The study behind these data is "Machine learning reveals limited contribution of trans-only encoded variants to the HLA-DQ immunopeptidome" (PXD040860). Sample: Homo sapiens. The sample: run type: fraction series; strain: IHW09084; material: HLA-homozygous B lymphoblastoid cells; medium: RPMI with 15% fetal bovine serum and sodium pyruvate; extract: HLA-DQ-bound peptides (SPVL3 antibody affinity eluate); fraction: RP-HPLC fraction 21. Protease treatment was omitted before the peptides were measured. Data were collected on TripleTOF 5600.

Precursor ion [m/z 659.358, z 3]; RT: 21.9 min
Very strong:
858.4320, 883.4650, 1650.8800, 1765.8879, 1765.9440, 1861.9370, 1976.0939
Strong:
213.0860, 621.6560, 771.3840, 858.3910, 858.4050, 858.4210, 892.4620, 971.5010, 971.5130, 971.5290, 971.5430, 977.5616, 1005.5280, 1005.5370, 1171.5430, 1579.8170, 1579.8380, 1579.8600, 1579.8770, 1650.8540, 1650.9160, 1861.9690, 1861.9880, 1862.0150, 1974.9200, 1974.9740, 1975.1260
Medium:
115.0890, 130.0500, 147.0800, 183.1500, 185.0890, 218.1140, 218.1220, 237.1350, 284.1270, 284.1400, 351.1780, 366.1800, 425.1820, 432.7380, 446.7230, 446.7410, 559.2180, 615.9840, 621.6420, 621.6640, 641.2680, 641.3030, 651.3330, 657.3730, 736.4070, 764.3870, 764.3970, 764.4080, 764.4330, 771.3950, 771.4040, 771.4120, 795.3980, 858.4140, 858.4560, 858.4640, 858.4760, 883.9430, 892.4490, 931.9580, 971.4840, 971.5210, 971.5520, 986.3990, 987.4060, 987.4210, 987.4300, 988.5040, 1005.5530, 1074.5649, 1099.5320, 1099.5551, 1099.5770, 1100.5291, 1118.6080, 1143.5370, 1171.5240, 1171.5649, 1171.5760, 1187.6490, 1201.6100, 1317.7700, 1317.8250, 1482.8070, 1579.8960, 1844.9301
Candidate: LPDAPRNLQLSLPREAEG
Probability: 99%
Modified residues: none | Share of listed intensity explained: 23% | Bonds covered: 10 of 17 | From protein: Sortilin-related receptor (SORL1, Q92673) | Protein positions: 1650-1667 | Taxon: Homo sapiens | Precursor neutral mass: 1975.052 Da | Order not fixed by the main ion series: R6-N7, L12-G18
Interpreted peaks: 1650.88 = y15, 858.43 = y8, 1765.94 = y16, 883.47 = y16++, 971.51 = y9, 977.56 = a9, 1579.86 = y14, 764.41 = b7, 1005.55 = b9, 1187.65 = b11-H2O, 284.13 = int PDA, 736.41 = a7, 1099.58 = y10, 183.15 = a2, 771.40 = y7, 1482.81 = y13, 621.66 = y17+++